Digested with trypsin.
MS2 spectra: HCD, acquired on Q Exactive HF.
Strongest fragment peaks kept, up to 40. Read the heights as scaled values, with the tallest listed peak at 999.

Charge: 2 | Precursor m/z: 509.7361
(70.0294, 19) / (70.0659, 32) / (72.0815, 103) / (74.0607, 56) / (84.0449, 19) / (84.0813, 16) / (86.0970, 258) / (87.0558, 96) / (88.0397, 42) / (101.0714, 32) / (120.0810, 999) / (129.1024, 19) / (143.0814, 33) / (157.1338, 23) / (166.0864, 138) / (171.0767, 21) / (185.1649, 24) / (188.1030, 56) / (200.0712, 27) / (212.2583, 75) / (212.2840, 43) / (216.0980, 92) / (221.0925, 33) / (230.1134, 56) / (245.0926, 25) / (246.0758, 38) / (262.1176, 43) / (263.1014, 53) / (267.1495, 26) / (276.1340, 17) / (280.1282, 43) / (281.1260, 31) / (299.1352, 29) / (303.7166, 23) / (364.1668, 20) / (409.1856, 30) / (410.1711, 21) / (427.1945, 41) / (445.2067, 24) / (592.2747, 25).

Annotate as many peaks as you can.
166.0864 y1, 280.1282 y2, 427.1945 y3, 216.0980 b2, 445.2067 b4, 592.2747 b5, 262.1176 y2-H2O, 263.1014 y2-NH3, 409.1856 y3-H2O, 410.1711 y3-NH3, 299.1352 b3-H2O, 87.0558 a1, 188.1030 a2, 230.1134 internal-TQ, 276.1340 internal-QF, 74.0607 T immonium, 84.0449 Q-NH3 immonium, 101.0714 Q immonium, 120.0810 F immonium

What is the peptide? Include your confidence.
NTTQFFNF
Conf.: confident, 99%
Competing matches: n/a

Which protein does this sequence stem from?
Lipoprotein (FTRO_0060640, A0A3F3HAB5), residues 227 to 234.